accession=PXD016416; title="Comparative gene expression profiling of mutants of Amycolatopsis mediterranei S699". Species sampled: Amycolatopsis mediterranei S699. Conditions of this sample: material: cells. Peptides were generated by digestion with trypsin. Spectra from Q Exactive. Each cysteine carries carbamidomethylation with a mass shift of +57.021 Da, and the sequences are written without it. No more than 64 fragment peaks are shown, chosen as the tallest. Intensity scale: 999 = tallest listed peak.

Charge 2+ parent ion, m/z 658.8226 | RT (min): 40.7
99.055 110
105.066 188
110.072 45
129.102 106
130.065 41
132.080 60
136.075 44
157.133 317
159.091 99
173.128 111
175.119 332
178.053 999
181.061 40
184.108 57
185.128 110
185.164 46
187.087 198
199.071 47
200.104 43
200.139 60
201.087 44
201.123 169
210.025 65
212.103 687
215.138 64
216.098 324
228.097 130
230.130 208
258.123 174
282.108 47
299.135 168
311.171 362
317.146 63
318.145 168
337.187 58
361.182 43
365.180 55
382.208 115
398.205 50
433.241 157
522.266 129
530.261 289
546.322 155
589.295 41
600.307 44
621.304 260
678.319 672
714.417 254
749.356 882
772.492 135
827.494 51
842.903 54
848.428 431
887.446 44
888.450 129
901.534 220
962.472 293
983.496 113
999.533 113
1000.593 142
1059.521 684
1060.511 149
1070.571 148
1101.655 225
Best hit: AWPNVAGPYADR
P(correct): 0.99
Molecular formula: C60H85N17O17
Calculated monoisotopic mass: 1315.6309 Da
Backbone bonds with an ion: 8 of 11
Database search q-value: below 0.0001
Protein: Pyrimidine reductase (RAM_37745, A0A9R0UCM0)
Protein positions: 66-77
Measured neutral mass: 1315.631 Da
Residues whose order the peaks leave open: A1-W2, P8-Y9, A10-D11
Assignments:
| m/z | ion |
|---|---|
| 749.356 | y7 |
| 1059.521 | y10 |
| 678.319 | y6 |
| 848.428 | y8 |
| 311.171 | internal-PNV |
| 175.119 | y1 |
| 962.472 | y9 |
| 530.261 | y10^2 |
| 621.304 | y5 |
| 230.130 | a2 |
| 258.123 | b2 |
| 318.145 | internal-GPY |
| 382.208 | internal-PNVA |
| 159.091 | W immonium |
| 136.075 | Y immonium |
| 361.182 | y3 |
Looks chimeric with: SQTVEIIISQAK [z=2] - b2 216.098, b3 317.146, y4 433.241, y5 546.322, y7 772.492, y8 901.534, y10 1101.655